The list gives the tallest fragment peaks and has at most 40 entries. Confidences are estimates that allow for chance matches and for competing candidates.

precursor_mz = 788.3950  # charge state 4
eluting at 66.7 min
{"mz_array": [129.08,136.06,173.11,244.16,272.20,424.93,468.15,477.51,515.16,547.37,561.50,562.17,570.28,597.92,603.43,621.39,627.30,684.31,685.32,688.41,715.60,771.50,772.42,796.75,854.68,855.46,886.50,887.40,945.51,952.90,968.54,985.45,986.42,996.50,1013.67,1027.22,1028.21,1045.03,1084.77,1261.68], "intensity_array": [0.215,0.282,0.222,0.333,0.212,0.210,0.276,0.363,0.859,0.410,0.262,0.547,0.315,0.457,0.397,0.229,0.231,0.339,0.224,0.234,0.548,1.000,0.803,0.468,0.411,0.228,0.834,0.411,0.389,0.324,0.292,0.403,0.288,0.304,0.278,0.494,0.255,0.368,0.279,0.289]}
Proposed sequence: HLRAQEIAMQNHLPC(+47.98)VYLVDSGGANLPR (0.85)
PTMs: trioxidation on C15; Molecular formula: C134H216N42O42S2; Theoretical neutral mass: 3149.5499 Da; Precursor mass error: +0.3 ppm; Share of listed intensity explained: 48%; Backbone bonds with an ion: 13 of 27; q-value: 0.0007; Measured neutral mass: 3149.551 Da; Order taken from the database: H1-I7, A8-H12, L13-P14, A24-L26, P27-R28
Explained peaks: 136.06 [imm. Y]; 272.20 [y2]; 424.93 [b7^2]; 547.37 [b14^3]; 570.28 [y5]; 597.92 [b15^3]; 627.30 [y6]; 684.31 [y7]; 715.60 [b12^2]; 771.50 [y8]; 886.50 [y9]; 887.40 [y9 iso1]; 945.51 [b16^2]; 968.54 [y10-NH3]; 985.45 [y10]; 986.42 [y10 iso1]; 1027.22 [b17^2]; 1261.68 [y12]

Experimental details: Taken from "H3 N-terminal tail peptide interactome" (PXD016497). Sampled organism(s): Xenopus laevis. Experimental condition: material: egg extract; extract: biotinylated H3.3 N-terminal tail peptide pull-down, streptavidin beads. Proteolytic enzyme: trypsin. Instrument = Orbitrap Fusion; fragmentation = HCD. Fragment m/z values are accurate only to about 0.5.